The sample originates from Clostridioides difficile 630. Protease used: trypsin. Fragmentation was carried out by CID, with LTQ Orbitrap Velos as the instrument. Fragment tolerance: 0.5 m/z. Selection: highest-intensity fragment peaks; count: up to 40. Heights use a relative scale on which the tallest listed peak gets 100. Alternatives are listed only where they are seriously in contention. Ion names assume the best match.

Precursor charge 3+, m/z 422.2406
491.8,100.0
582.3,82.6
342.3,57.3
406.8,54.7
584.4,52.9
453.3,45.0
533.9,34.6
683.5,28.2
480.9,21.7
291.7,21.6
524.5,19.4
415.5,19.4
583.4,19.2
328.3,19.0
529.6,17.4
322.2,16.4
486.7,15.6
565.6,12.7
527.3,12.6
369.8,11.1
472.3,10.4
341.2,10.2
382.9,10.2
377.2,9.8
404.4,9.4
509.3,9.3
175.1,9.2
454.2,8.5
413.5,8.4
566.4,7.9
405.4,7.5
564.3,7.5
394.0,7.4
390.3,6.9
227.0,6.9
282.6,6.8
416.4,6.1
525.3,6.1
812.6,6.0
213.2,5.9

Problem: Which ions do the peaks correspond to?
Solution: 175.1: y1 +R; 322.2: y2 +F; 453.3: y3 +M; 582.3: y4 +E; 291.7: y4 2+; 341.2: y5 2+ +V; 369.8: y6 2+ +G; 527.3: b5; 584.4: b6 +G; 683.5: b7 +V; 342.3: b7 2+; 812.6: b8 +E; 406.8: b8 2+; 472.3: b9 2+ +M; 564.3: y4-H2O; 454.2: y3 isotope; 583.4: y4 isotope

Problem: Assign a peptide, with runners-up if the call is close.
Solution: KVVVTGVEMFR (confidence 99%)

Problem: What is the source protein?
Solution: Elongation factor Tu (tuf1, Q18CE4), residues 256 to 266.

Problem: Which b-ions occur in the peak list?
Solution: b5, b6, b7, b8 and b9.